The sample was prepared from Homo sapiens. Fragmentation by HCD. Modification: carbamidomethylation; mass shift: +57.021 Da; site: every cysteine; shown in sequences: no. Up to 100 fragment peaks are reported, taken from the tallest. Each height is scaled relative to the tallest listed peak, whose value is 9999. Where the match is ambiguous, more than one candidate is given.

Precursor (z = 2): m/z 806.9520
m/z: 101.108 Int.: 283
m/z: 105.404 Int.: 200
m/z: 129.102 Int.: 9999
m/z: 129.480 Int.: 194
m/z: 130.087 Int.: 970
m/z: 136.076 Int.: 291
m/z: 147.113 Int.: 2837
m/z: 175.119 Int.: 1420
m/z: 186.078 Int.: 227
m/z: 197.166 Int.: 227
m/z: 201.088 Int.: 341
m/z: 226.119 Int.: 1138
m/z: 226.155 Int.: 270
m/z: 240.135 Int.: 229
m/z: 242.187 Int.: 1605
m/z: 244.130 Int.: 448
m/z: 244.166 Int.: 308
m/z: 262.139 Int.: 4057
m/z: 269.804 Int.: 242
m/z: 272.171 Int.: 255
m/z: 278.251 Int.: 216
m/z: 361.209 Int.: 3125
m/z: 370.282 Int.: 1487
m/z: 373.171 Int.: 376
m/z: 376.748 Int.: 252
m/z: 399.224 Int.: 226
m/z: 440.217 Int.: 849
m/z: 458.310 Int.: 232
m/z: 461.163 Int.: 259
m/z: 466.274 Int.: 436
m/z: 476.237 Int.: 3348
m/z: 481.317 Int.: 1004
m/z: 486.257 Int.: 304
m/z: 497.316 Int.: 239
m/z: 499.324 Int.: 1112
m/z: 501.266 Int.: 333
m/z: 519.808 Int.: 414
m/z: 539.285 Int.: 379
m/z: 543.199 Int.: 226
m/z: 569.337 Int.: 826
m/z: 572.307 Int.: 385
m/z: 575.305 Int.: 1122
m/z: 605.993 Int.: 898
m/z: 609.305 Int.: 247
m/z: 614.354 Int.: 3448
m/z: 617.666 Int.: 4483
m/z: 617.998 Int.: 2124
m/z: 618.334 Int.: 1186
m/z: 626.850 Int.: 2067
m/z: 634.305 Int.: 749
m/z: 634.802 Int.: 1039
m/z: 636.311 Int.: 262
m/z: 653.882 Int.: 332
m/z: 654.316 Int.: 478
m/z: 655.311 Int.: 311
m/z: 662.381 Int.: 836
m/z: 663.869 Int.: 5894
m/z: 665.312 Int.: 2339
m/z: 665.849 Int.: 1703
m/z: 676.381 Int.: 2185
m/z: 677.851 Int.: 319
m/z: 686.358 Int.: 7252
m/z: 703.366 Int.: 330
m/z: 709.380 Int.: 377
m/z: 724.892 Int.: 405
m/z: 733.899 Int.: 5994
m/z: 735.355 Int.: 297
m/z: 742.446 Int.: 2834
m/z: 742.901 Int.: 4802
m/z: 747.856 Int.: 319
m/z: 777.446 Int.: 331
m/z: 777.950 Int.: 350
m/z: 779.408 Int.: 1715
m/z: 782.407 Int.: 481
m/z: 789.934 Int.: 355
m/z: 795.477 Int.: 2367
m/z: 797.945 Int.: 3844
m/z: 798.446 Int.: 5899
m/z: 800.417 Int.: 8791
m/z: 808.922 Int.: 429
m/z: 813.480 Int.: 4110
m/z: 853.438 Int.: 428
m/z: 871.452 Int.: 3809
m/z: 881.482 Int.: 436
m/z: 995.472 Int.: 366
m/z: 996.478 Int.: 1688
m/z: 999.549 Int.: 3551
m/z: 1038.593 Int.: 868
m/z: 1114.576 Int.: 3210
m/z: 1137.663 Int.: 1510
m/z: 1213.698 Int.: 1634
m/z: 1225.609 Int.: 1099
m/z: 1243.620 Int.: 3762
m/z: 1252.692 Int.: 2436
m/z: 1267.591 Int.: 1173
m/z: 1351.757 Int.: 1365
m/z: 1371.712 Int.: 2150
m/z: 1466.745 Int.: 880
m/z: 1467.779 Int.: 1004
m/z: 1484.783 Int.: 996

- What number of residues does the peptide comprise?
  14 residues.

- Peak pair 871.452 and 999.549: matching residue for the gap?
  The two peaks differ by 128.097; this matches lysine (K), residue mass 128.095.

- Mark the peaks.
  129.102 [y_1-H2O], 800.417 [y_7], 686.358 [y_12++], 733.899 [b_13++], 798.446 [precursor-NH3++], 742.901 [y_13++], 813.480 [b_7], 262.139 [y_2], 797.945 [precursor-H2O++], 871.452 [y_8], 1243.620 [y_11], 999.549 [y_9], 614.354 [b_5], 476.237 [y_4], 1114.576 [y_10], 361.209 [y_3], 147.113 [y_1], 742.446 [b_6], 1252.692 [b_11], 795.477 [b_7-H2O], 676.381 [b_12++], 1371.712 [y_12], 626.850 [b_11++], 242.187 [b_2], 1137.663 [b_10], 370.282 [b_3], 1351.757 [b_12], 618.334 [b_11-NH3++], 226.119 [int(PQ)], 575.305 [y_5], 499.324 [b_4], 1225.609 [y_11-H2O], 481.317 [b_4-H2O], 1467.779 [y_13-NH3], 1484.783 [y_13], 130.087 [y_1-NH3], 1038.593 [b_9], 440.217 [int(PQVD)], 569.337 [b_10++], 782.407 [y_7-H2O], 244.130 [y_2-H2O], 853.438 [y_8-H2O], 519.808 [b_9++], 724.892 [b_13-H2O++], 539.285 [int(PQVDV)], 373.171 [int(KED)], 501.266 [int(KEDK)], 703.366 [y_6], 677.851 [y_12-NH3++], 486.257 [int(LKED)], 101.108 [a_1]

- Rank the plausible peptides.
  * KLKEDKAPQVDVDK, 99%